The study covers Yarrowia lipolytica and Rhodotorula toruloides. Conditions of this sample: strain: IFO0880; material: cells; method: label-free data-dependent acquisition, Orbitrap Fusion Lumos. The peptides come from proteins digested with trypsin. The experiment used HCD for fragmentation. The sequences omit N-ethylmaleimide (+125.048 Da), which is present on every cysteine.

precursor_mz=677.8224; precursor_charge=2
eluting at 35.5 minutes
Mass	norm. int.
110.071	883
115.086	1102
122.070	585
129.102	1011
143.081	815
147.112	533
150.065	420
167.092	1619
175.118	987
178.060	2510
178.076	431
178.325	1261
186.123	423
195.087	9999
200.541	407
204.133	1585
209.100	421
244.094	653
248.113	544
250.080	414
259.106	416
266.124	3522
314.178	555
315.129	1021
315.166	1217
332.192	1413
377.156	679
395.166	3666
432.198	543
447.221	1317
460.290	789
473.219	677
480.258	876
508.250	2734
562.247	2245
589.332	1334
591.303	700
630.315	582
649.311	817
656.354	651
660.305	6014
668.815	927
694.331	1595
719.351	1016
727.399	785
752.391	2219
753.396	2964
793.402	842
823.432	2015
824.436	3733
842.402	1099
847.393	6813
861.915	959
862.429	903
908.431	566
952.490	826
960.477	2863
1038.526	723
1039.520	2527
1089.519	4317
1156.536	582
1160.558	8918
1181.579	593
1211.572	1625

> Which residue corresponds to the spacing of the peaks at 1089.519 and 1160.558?
The peaks are 71.039 apart, matching alanine (A) with residue mass 71.037.

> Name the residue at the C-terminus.
Residue: lysine (K).

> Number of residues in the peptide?
Its length is 12 residues.

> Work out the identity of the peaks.
195.087 b2
1160.558 y10
847.393 y7
1089.519 y9
395.166 b4
266.124 b3
960.477 y8
508.250 b5
562.247 y5
167.092 a2
694.331 b6
204.133 y2
332.192 y3
447.221 y4
315.166 y3-NH3
129.102 y1-H2O
668.815 precursor-H2O^2
110.071 imm(H)
480.258 a5
793.402 b7
649.311 y11^2
377.156 b4-H2O
244.094 DQ internal
908.431 b8
248.113 b3-H2O
147.112 y1
186.123 y2-H2O

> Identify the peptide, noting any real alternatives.
GHAEIWVDDQGK - 0.99

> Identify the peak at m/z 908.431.
m/z 908.431 corresponds to b8, i.e. the first 8 residues (GHAEIWVD), charge 1+.

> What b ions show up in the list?
b2, b3, b4, b5, b6, b7 and b8.